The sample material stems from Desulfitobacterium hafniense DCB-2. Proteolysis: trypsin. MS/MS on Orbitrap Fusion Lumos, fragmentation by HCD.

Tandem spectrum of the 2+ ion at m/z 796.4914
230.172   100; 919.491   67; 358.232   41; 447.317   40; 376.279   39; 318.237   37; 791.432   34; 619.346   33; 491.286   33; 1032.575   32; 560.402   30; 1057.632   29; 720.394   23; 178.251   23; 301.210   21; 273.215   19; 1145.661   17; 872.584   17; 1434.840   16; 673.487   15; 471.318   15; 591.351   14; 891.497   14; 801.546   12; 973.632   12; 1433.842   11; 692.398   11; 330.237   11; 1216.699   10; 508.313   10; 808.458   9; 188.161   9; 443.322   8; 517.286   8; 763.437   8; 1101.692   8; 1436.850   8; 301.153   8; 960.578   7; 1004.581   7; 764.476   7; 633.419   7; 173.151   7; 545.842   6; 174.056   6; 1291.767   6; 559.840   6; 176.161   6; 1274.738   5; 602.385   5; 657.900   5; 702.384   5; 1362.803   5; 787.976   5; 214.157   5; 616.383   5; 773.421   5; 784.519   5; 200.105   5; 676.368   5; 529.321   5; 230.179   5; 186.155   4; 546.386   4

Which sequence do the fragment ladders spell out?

The precursor ion (m/z 796.4914, charge 2+) has a neutral mass of 1590.968 Da.

Start at 19.018 (water plus a proton) and follow the y series from the C-terminus:
y1 376.279: +357.261 = K(+229.16)
y2 447.317: +71.038 = A
y3 560.402: +113.085 = L/I
y4 673.487: +113.085 = L/I
y5 801.546: +128.059 = Q
y6 872.584: +71.038 = A
y7 973.632: +101.048 = T
y8 1101.692: +128.060 = Q
y9 1291.767: +190.075 = W(+3.99)
Step from the final y ion to the whole peptide (MH+): 300.21 = A with the terminal +229.16

b-ion ladder, read starting at the N-terminus, from a single proton (1.007):
b1 301.210: +300.203 = A with the terminal +229.16
b2 491.286: +190.076 = W(+3.99)
b3 619.346: +128.060 = Q
b4 720.394: +101.048 = T
b5 791.432: +71.038 = A
b6 919.491: +128.059 = Q
b7 1032.575: +113.084 = L/I
b8 1145.661: +113.086 = L/I
b9 1216.699: +71.038 = A
What is left from the last b ion to MH+ less water: 357.27 = K(+229.16)

The match is the peptide (tmt)-AW(kyn)QTAQIIAK(tmt). Its calculated mass is 1590.950 Da. Telling L from I takes more than these masses.

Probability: 90%
Peak labels: internal AQ = 200.11, whole tag = 230.17, a1 = 273.22, internal QTA = 301.15, b1 = 301.21, y1 = 376.28, y2 = 447.32, b2 = 491.29, y3 = 560.40, a3 = 591.35, b3 = 619.35, y4 = 673.49, a4 = 692.40, b4-H2O = 702.38, b4 = 720.39, a5 = 763.44, b5-H2O = 773.42, y5-NH3 = 784.52, parent-NH3++ = 787.98, b5 = 791.43, y5 = 801.55, y6 = 872.58, a6 = 891.50, b6 = 919.49, y7 = 973.63, a7 = 1004.58, b7 = 1032.58, y8 = 1101.69, b8 = 1145.66, b9 = 1216.70, y9-NH3 = 1274.74, y9 = 1291.77